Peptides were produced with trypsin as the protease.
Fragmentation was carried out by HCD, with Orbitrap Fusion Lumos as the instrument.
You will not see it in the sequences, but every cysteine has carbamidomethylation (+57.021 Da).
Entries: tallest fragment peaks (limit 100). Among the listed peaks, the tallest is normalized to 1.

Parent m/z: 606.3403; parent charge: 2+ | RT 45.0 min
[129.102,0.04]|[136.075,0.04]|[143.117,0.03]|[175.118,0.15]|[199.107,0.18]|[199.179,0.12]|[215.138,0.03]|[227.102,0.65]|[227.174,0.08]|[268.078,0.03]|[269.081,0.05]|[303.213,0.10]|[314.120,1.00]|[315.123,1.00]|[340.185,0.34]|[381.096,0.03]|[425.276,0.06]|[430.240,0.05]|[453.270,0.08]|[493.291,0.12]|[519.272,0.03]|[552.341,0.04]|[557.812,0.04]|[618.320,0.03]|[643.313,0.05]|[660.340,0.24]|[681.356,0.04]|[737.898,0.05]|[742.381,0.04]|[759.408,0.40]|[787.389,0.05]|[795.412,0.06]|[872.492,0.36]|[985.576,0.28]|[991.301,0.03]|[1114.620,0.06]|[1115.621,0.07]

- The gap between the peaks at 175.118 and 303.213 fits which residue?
  Between the peaks lies a gap of 128.095, matching lysine (K), for which the residue mass is 128.095.

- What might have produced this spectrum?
  * PEIIVNNEKR 0.99

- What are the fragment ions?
  227.102	b2
759.408	y6
872.492	y7
340.185	b3
985.576	y8
660.340	y5
199.107	a2
175.118	y1
493.291	y8++
199.179	internal-II-CO
303.213	y2
453.270	b4
227.174	internal-II
1115.621	y9 isotope
1114.620	y9
425.276	a4
643.313	y5-NH3
557.812	y9++
742.381	y6-NH3
552.341	b5

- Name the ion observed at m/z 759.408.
  Ion y6 is the peak at m/z 759.408: the last 6 residues (VNNEKR), charge 1+.

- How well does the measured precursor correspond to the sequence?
  We calculate m/z 606.3408, so the error is -0.8 ppm.